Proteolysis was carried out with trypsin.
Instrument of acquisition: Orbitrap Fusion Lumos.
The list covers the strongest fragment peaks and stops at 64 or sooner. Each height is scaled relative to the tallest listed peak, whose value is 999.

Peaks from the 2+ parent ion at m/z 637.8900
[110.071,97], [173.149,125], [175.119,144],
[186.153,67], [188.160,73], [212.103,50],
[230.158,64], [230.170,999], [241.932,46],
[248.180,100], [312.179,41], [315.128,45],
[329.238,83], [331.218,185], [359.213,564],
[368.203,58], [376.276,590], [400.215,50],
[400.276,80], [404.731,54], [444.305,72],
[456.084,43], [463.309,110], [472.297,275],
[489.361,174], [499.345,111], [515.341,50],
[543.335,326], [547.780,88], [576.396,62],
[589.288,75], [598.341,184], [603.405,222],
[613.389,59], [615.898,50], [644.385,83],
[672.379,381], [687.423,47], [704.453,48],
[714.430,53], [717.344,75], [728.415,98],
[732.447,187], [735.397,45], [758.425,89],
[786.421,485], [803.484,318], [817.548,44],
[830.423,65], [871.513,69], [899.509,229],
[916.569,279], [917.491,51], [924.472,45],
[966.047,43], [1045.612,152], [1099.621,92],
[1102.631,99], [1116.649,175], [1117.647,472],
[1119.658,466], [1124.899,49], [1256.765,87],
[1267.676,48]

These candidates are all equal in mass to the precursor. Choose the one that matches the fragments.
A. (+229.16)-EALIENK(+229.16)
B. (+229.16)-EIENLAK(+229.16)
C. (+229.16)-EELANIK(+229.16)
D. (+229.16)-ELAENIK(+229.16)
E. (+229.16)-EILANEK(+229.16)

Which one? D, (+229.16)-ELAENIK(+229.16). b and y ions that find a matching peak: 6 for A, 6 for B, 8 for C, 12 for D and 6 for E.

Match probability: 99%
Ions assigned:
230.170  whole tag
315.128  internal AEN
331.218  a(1)
359.213  b(1)
376.276  y(1)
444.305  a(2)
472.297  b(2)
489.361  y(2)
515.341  a(3)
543.335  b(3)
603.405  y(3)
644.385  a(4)
672.379  b(4)
714.430  y(4)-H2O
732.447  y(4)
758.425  a(5)
786.421  b(5)
803.484  y(5)
871.513  a(6)
899.509  b(6)
916.569  y(6)